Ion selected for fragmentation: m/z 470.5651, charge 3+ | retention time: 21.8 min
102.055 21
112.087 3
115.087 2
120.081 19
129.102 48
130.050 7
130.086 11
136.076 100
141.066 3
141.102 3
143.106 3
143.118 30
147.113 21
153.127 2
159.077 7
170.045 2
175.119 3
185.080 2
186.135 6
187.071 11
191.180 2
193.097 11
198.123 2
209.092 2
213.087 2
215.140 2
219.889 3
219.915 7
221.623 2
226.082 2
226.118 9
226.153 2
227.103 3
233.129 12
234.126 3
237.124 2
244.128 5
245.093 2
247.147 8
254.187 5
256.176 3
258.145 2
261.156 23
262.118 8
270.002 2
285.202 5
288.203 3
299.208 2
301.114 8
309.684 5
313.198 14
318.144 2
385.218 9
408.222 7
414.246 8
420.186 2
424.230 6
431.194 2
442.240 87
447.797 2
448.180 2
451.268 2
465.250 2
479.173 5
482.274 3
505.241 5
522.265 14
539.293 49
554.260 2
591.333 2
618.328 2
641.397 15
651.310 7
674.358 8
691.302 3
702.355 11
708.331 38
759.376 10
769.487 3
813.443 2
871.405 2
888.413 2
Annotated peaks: 136.076 (Imm-Y), 442.240 (b3), 539.293 (b4), 129.102 (y1-H2O), 708.331 (y6), 261.156 (y2), 102.055 (Imm-E), 147.113 (y1), 120.081 (Imm-F), 313.198 (b2), 522.265 (y4), 187.071 (internal GE), 130.086 (y1-NH3), 702.355 (b5), 759.376 (b6), 674.358 (a5), 414.246 (a3), 301.114 (internal GEN), 262.118 (internal NF), 408.222 (y3), 651.310 (y5), 159.077 (internal GE-CO), 186.135 (a1), 424.230 (b3-H2O), 505.241 (y4-NH3), 285.202 (a2), 244.128 (y2-NH3), 227.103 (internal EP), 112.087 (Imm-R-NH3), 691.302 (y6-NH3), 209.092 (internal EP-H2O), 318.144 (internal PYG), 221.623 (b3^2), 888.413 (b7), 448.180 (internal GENF)
Interpretation: [Carbamidomethyl]-RVEPYGENFNK, probability 0.65; else RVE[Carbamidomethyl]PYGENFNK, probability 0.05
Neutral mass: 1408.673 Da

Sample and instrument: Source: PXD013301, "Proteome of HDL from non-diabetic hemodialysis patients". The sample is from Homo sapiens. Sample conditions: material: HDL from plasma; clinical group: hemodialysis, non-diabetic. Proteins were digested with trypsin. Which instrument? Q Exactive.